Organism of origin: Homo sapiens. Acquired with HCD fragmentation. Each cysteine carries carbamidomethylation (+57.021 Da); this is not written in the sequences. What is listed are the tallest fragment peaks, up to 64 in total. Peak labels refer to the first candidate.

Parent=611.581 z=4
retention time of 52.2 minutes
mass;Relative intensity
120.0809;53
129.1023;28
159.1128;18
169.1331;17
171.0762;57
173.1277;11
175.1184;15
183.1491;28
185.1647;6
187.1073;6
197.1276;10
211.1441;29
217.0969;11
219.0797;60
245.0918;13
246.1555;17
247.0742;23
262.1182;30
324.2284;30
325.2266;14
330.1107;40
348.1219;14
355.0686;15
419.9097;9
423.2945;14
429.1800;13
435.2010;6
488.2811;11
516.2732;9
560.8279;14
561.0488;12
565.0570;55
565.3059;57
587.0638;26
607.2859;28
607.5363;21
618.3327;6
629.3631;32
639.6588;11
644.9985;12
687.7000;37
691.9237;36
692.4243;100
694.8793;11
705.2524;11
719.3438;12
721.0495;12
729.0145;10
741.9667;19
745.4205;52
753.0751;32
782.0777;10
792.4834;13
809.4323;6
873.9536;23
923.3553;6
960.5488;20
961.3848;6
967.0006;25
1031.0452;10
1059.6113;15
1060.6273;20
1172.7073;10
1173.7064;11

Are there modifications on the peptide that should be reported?
No, none.

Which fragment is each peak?
175.1184 is y1 +R, 560.8279 is y9 2+, 629.3631 is y10 2+ +H, 419.9097 is y10 3+, 694.8793 is y11 2+ +M, 745.4205 is y12 2+ +T, 809.4323 is y13 2+ +Q, 873.9536 is y14 2+ +E, 967.0006 is y15 2+ +W, 644.9985 is y15 3+, 1031.0452 is y16 2+ +K, 687.7000 is y16 3+, 753.0751 is y18 3+ +PV, 565.0570 is y18 4+, 782.0777 is y19 3+ +S, 187.1073 is b2 +VS, 159.1128 is a2, 565.3059 is y18 4+ isotope

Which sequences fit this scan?
1. VSPVKWEQTMHAIYERKKGR (confident)